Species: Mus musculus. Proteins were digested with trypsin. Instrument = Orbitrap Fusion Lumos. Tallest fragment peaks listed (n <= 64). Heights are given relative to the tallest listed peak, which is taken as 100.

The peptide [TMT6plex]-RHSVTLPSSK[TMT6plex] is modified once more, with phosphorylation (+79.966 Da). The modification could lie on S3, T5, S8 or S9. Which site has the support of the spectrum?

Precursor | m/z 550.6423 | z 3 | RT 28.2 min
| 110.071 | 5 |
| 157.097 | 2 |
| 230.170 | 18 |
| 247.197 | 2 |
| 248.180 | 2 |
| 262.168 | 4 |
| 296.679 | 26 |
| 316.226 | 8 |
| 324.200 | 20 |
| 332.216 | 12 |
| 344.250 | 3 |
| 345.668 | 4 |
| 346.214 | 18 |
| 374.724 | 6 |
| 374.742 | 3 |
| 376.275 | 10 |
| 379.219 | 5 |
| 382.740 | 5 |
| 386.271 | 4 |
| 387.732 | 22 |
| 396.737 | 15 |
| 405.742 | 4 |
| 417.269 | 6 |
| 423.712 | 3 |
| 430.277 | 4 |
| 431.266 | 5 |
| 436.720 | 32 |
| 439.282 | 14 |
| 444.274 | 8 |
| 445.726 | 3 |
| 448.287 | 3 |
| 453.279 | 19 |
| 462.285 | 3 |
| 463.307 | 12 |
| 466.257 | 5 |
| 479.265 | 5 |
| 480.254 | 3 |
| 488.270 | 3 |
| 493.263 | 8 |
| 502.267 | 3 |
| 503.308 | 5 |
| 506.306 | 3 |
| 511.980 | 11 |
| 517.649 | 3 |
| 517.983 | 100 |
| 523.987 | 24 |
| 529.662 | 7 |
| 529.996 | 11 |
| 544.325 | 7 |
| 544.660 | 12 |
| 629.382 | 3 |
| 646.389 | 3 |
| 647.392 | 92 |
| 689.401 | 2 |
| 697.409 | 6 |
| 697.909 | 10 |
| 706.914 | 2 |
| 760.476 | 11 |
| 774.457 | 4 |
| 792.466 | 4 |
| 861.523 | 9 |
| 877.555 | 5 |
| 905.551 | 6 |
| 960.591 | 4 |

It is on S3, making the peptide [TMT6plex]-RHS[Phospho]VTLPSSK[TMT6plex]. Checked against b3++ at 345.668, y6++ at 431.266 and y6+ at 861.523: S3 fits, no fit for T5. y4++ at 324.200, y4+ at 647.392 and y5+ at 760.476 will fit S3 but will not fit S8. The modification must be on S3, not on S9, to fit y4++ at 324.200, y2+ at 463.307 and y4+ at 647.392.

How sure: 99%
Labelled peaks:
376.28: y1+
463.31: y2+
647.39: y4+
324.20: y4++
760.48: y5+
861.52: y6+
431.27: y6++
960.59: y7+
386.27: b1+
262.17: b2++
345.67: b3++
445.73: b5++
502.27: b6++
629.38: y4-H2O+
506.31: b2-NH3+
296.68: b3-H3PO4++
346.21: b4-H3PO4++
792.47: b5-H3PO4+
396.74: b5-H3PO4++
436.72: b5-H2O++
905.55: b6-H3PO4+
453.28: b6-H3PO4++
493.26: b6-H2O++
517.98: precursor-H3PO4+++
110.07: H immonium
230.17: cleaved tag